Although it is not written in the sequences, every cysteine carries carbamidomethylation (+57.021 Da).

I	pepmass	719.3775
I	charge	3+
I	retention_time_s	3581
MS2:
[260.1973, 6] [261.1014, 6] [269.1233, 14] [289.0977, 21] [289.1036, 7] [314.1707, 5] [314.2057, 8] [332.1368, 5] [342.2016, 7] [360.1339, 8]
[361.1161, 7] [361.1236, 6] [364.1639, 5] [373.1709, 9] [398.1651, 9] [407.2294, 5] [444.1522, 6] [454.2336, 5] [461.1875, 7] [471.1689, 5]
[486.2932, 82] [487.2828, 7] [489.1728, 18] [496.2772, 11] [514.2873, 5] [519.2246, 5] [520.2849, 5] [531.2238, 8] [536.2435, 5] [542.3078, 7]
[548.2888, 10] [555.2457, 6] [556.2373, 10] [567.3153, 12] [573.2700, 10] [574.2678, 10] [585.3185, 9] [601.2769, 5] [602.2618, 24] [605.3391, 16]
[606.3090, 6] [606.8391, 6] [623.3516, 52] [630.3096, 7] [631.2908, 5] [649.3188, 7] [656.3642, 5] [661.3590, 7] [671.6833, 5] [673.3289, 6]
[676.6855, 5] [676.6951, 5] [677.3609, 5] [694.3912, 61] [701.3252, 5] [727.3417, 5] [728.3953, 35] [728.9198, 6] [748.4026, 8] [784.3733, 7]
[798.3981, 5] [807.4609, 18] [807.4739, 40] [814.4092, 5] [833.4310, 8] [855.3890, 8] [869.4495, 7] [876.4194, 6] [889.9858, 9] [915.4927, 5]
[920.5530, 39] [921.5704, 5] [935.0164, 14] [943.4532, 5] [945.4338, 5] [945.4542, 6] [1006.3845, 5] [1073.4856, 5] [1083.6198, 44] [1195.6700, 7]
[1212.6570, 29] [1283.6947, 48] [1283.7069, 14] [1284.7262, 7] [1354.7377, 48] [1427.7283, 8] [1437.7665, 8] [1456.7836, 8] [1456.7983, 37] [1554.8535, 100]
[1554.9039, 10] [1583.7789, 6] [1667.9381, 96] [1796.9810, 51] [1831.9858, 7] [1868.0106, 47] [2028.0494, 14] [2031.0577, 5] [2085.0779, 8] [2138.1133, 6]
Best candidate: AGCAEIVTAAEYLIAHPEIK (99%)
Mods: only the fixed ones; Theoretical neutral mass: 2155.0983 Da; Species: Chryseobacterium nematophagum; Neutral mass: 2155.111 Da; Stretches of unproven order: P17-E18, I19-K20
Fragment matches: 260.1973 = y2, 486.2932 = y4, 623.3516 = y5, 694.3912 = y6, 807.4739 = y7, 920.5530 = y8, 1083.6198 = y9, 542.3078 = y9(2+), 1212.6570 = y10, 606.8391 = y10(2+), 1283.6947 = y11, 1354.7377 = y12, 728.3953 = y13(2+), 1554.8535 = y14, 1667.9381 = y15, 1796.9810 = y16, 1868.0106 = y17, 2028.0494 = y18, 676.6855 = y18(3+), 2085.0779 = y19, 289.0977 = b3, 360.1339 = b4, 489.1728 = b5, 602.2618 = b6, 701.3252 = b7, 1073.4856 = b11, 605.3391 = y5-H2O, 677.3609 = y6-NH3, 1437.7665 = y13-H2O, 889.9858 = y16-H2O(2+), 471.1689 = b5-H2O, 784.3733 = b8-H2O, 261.1014 = a3, 332.1368 = a4, 574.2678 = a6, 314.1707 = int. AEI, 314.2057 = int. IVT, 342.2016 = int. EIV, 361.1161 = int. CAE, 364.1639 = int. HPE, 373.1709 = int. TAAE

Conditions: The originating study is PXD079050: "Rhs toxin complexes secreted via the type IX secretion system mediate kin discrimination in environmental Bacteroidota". Material from Chryseobacterium nematophagum was analysed. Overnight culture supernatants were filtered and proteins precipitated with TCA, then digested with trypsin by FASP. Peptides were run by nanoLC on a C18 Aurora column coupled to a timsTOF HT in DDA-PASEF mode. The sample: material: culture supernatant (secreted proteins); time: overnight culture; extract: TCA precipitation. Protein digestion was performed with trypsin. Instrument of acquisition: timsTOF HT.